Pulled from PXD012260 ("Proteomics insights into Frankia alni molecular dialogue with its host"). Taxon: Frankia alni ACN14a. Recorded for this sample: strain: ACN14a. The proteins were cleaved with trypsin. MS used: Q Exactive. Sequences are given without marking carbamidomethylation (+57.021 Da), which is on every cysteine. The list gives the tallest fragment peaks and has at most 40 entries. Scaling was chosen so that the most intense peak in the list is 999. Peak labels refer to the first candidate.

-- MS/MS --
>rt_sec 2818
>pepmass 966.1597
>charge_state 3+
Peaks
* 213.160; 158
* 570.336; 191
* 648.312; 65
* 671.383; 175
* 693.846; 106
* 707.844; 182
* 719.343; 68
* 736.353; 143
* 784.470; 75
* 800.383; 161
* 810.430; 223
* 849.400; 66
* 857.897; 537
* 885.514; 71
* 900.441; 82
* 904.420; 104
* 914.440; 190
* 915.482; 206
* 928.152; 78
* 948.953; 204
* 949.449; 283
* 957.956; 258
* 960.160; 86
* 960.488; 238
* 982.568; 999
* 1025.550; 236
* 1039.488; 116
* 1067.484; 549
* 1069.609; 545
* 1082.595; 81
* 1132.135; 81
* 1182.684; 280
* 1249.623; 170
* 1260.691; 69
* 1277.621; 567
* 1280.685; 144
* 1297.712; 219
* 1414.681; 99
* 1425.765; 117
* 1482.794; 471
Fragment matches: 570.336 -> y5+, 671.383 -> y6+ +T, 784.470 -> y7+ +I, 885.514 -> y8+ +T, 982.568 -> y9+ +P, 1069.609 -> y10+ +S, 1182.684 -> y11+ +L, 1297.712 -> y12+ +D, 1425.765 -> y13+ +Q, 1482.794 -> y14+ +G, 810.430 -> y15++ +H, 1025.550 -> y19++, 904.420 -> b8+, 1067.484 -> b9+ +Y, 1277.621 -> b11+ +PL, 1414.681 -> b12+ +H, 707.844 -> b12++, 736.353 -> b13++ +G, 800.383 -> b14++ +Q, 857.897 -> b15++ +D, 914.440 -> b16++ +L, 957.956 -> b17++ +S, 1280.685 -> y12-NH3+, 948.953 -> b17-H2O++, 949.449 -> b17-NH3++, 1039.488 -> a9+, 1249.623 -> a11+, 960.160 -> p-H2O+++, 960.488 -> p-NH3+++, 648.312 -> internal PLHGQD
Top hit: DTLRTEMGYPLHGQDLSPTITPVQAR (prob. 0.99)
Modifications: none
Calculated mass: 2895.4549 Da
Error: +0.8 ppm
Share of listed intensity explained: 89%
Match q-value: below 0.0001
From protein: Aminomethyltransferase (gcvT, Q0RFF6)
Protein positions: 230-255
Measured neutral mass: 2895.457 Da